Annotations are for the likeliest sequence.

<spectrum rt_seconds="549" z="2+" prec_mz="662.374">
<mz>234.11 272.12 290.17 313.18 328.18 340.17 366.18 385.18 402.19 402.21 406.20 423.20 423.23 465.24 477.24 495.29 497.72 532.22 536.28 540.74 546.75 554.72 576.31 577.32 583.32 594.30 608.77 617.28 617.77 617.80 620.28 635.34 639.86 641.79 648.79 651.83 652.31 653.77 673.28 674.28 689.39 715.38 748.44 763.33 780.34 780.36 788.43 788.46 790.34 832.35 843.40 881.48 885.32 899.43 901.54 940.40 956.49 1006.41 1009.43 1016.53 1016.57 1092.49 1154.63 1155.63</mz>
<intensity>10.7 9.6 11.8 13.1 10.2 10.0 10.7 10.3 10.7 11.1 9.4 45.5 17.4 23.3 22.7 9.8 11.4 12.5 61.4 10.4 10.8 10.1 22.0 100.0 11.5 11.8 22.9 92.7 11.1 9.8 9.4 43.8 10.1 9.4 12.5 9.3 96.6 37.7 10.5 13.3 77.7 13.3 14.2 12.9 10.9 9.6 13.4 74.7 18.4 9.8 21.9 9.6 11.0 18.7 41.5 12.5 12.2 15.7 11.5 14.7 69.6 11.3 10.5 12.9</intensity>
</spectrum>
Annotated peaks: 477.24 is y5, 576.31 is y6, 689.39 is y7, 788.46 is y8, 901.54 is y9, 1016.57 is y10, 577.32 is y11++, 423.20 is b3, 536.28 is b4, 635.34 is b5, 748.44 is b6, 402.21 is y4-H2O, 328.18 is int(DIV), 366.18 is int(HDI), 465.24 is int(HDIV)
Best hit: [+57.0215]-IHDIVLVGGSTR - 45%; alternatively [+57.0215]-IHDLVLVGGSTR - 45%

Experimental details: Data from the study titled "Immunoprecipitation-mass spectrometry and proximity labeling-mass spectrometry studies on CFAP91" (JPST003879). Sample from Mus musculus. Sample conditions: method: nanoLC-MS/MS, timsTOF Pro. The proteins were cleaved with trypsin.